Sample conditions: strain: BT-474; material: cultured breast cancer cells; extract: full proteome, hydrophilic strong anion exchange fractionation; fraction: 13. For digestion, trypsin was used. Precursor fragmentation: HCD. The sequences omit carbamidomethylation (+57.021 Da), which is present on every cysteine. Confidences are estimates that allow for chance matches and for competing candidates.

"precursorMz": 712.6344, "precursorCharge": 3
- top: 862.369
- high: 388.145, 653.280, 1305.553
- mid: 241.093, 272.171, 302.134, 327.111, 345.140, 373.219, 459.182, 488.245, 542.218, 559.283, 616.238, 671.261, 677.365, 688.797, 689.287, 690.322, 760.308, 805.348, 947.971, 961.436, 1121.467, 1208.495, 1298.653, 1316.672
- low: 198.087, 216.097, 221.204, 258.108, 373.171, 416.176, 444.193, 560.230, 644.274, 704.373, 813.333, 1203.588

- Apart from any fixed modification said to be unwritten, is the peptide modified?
  Yes, the peptide is modified: carbamylation on the N-terminus.

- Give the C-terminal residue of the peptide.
  Arginine, i.e. R.

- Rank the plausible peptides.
  (carb)-SQEATEAAPSCVGDMADTPR [0.99]

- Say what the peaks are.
  272.171 -> y2 | 373.219 -> y3 | 488.245 -> y4 | 559.283 -> y5 | 690.322 -> y6 | 805.348 -> y7 | 862.369 -> y8 | 961.436 -> y9 | 1121.467 -> y10 | 1208.495 -> y11 | 1305.553 -> y12 | 653.280 -> y12^2 | 688.797 -> y13^2 | 388.145 -> b3 | 459.182 -> b4 | 560.230 -> b5 | 760.308 -> b7 | 644.274 -> y12-H2O^2 | 241.093 -> b2-H2O | 542.218 -> b5-H2O | 671.261 -> b6-H2O | 813.333 -> b8-H2O | 258.108 -> internal QE | 302.134 -> internal EAT | 373.171 -> internal ATEA | 444.193 -> internal PSCV | 616.238 -> internal PSCVGD

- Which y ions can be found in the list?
  y2, y3, y4, y5, y6, y7, y8, y9, y10, y11, y12 and y13.

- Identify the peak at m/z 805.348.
  The m/z 805.348 peak is y7, meaning the last 7 residues (DMADTPR), charge 1+.

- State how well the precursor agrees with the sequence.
  The calculated m/z comes out at 712.6371, for an error of -3.8 ppm.